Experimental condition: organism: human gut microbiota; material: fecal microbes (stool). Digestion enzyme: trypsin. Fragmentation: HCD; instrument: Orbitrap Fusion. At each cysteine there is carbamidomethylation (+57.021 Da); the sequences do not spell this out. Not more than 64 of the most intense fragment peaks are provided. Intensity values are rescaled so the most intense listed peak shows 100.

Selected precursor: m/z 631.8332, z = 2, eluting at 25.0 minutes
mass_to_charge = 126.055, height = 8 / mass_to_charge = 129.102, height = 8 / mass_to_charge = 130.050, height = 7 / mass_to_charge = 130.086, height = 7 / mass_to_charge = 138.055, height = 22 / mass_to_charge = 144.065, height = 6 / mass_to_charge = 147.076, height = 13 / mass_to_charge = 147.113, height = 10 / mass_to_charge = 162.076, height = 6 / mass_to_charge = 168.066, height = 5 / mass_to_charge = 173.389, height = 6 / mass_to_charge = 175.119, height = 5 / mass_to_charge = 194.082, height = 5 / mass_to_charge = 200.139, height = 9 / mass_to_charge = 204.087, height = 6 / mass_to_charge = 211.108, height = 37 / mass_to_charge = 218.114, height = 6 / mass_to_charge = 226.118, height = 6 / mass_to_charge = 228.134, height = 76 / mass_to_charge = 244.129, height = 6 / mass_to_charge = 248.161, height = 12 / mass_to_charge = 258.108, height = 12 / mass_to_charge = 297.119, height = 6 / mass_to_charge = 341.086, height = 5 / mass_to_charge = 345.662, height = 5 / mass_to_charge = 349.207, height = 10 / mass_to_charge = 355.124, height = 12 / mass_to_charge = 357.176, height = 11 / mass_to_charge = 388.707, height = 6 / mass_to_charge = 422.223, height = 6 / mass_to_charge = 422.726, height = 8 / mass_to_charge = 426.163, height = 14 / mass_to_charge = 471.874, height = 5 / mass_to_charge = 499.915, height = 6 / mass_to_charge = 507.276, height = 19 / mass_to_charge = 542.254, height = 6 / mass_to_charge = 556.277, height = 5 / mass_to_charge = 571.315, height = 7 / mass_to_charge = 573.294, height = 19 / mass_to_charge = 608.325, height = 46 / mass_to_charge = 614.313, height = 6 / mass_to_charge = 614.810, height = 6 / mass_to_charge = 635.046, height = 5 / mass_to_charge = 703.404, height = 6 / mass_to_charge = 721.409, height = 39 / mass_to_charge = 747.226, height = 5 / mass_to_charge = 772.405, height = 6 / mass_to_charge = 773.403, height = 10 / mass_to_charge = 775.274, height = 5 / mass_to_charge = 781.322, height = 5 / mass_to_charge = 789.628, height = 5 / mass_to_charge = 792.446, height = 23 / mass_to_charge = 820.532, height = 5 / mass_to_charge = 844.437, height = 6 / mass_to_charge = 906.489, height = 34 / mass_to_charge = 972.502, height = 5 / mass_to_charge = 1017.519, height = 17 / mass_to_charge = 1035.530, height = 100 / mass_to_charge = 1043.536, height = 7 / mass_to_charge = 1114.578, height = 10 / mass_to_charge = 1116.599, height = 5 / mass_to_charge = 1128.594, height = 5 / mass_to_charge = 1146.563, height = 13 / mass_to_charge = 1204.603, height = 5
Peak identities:
147.113  y1
248.161  y2
349.207  y3
507.276  y5
608.325  y6
721.409  y7
792.446  y8
906.489  y9
1035.530  y10
228.134  b2
357.176  b3
542.254  b5
129.102  y1-H2O
130.086  y1-NH3
703.404  y7-H2O
1017.519  y10-H2O
1146.563  y11-NH3
573.294  y11-H2O++
211.108  b2-NH3
200.139  a2
258.108  internal-QE
Peptide: VQENALTGTTTK
Confidence: 99%
Lower-ranked matches: -
Modifications: none
Monoisotopic mass: 1261.6514 Da
Matched intensity: 64%
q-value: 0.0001